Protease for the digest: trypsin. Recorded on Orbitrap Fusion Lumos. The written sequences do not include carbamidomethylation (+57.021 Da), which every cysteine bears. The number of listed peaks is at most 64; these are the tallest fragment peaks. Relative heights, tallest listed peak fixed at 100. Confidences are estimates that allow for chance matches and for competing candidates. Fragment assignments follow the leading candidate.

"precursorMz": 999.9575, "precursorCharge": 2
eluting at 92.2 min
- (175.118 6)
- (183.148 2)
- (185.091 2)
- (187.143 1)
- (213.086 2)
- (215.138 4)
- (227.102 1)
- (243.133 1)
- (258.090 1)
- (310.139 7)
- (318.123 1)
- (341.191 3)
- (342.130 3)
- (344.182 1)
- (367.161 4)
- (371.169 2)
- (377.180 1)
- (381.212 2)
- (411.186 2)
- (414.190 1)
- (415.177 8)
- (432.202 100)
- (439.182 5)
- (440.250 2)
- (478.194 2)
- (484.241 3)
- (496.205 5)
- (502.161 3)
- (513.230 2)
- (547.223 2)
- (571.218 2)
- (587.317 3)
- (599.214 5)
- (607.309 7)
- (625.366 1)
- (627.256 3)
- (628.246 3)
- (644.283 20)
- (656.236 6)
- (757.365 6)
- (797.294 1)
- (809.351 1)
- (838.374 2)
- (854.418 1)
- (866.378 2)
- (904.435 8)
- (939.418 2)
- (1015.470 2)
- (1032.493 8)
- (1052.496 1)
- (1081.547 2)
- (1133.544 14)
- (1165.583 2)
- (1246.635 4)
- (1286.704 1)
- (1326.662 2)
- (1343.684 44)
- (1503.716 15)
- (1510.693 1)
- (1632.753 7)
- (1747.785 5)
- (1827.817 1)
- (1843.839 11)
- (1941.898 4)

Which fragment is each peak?
mz,ion
175.118,y1+
432.202,y3+
547.223,y4+
644.283,y5+
757.365,y6+
904.435,y7+
1032.493,y8+
1133.544,y9+
1246.635,y10+
1343.684,y11+
1503.716,y12+
1632.753,y13+
1747.785,y14+
1941.898,y16+
367.161,b4+
496.205,b5+
656.236,b6+
866.378,b8+
318.123,y2-NH3+
414.190,y3-H2O+
415.177,y3-NH3+
627.256,y5-NH3+
1015.470,y8-NH3+
1326.662,y11-NH3+
1827.817,y15-NH3+
478.194,b5-H2O+
838.374,a8+
185.091,int(PD-CO)
187.143,int(IT-CO)
213.086,int(PD)
215.138,int(IT)
258.090,int(CP)
310.139,int(PPD)
342.130,int(PDE)
377.180,int(TQF)
439.182,int(PPDE)
440.250,int(PITQ)
502.161,int(PDEC)
587.317,int(PITQF)
599.214,int(PPDEC)

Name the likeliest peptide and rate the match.
GPPDECPITQFIPDPCR
How sure: 0.99
Next best: none in contention

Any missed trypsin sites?
Count: 0.

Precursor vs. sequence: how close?
Theoretical m/z 999.9560; mass error +1.5 ppm.

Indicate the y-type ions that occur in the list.
y1, y3, y4, y5, y6, y7, y8, y9, y10, y11, y12, y13, y14 and y16.